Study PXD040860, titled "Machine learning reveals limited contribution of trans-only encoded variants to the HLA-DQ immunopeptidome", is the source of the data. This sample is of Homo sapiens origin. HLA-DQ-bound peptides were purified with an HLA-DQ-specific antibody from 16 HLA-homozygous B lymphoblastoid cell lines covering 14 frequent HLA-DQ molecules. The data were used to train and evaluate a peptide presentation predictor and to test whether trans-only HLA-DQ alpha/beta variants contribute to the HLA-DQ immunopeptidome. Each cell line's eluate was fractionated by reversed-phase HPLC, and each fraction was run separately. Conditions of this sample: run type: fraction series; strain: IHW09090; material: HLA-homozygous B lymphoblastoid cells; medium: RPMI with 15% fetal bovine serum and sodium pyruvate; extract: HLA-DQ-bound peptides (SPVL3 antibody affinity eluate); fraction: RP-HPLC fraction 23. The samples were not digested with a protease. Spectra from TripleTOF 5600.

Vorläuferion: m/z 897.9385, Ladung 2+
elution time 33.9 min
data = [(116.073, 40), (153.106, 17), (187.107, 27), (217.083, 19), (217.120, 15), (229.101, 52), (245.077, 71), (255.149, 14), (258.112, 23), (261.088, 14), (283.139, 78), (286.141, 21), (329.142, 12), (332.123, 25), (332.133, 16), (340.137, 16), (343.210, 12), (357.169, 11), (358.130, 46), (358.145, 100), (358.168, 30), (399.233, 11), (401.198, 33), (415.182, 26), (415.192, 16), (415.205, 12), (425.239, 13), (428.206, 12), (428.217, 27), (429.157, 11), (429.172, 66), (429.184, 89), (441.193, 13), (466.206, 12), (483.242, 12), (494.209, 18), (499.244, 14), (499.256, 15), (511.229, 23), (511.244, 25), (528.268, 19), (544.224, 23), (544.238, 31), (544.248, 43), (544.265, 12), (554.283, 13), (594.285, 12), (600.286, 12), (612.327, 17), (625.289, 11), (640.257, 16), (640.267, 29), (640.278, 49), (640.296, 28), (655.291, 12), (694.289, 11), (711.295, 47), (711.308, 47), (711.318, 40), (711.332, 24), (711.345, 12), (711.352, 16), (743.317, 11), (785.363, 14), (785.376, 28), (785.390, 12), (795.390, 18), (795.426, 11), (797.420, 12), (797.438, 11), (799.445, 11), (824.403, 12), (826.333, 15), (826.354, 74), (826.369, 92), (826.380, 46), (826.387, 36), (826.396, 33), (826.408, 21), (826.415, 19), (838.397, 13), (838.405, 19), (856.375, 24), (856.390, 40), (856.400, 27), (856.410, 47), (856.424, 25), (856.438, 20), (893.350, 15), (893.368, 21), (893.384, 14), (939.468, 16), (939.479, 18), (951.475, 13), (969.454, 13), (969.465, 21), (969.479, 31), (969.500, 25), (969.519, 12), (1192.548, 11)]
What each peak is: [(187.107, "y2 +AP"), (544.248, "y5 +PME"), (826.380, "y8 +PGQ"), (939.468, "y9 +L"), (245.077, "b2 +DE"), (358.168, "b3 +I"), (415.182, "b4 +G"), (528.268, "b5 +L"), (785.363, "b8 +DAA"), (856.400, "b9 +A"), (969.479, "b10 +L"), (429.184, "y4-H2O"), (711.318, "y7-H2O"), (625.289, "b6-H2O"), (838.397, "b9-H2O"), (951.475, "b10-H2O"), (217.083, "a2"), (283.139, "int PGQ"), (286.141, "int GLD"), (358.145, "int PME"), (640.278, "int PGQPME")]
Potential peptides:
1. DEIGLDAAALPGQPMEAP [99%]
Modifications: none | Elemental formula: C77H123N19O28S | Theoretical neutral mass: 1793.8506 Da | Mass error: +6.6 ppm | Backbone bonds with an ion: 9 of 17 | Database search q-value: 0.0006 | Source protein: Amino acid transporter heavy chain SLC3A2 (SLC3A2, P08195) | Location: 470-487 | Residues the ladder does not order: D1-E2, D6-A8, P11-Q13, P14-E16, A17-P18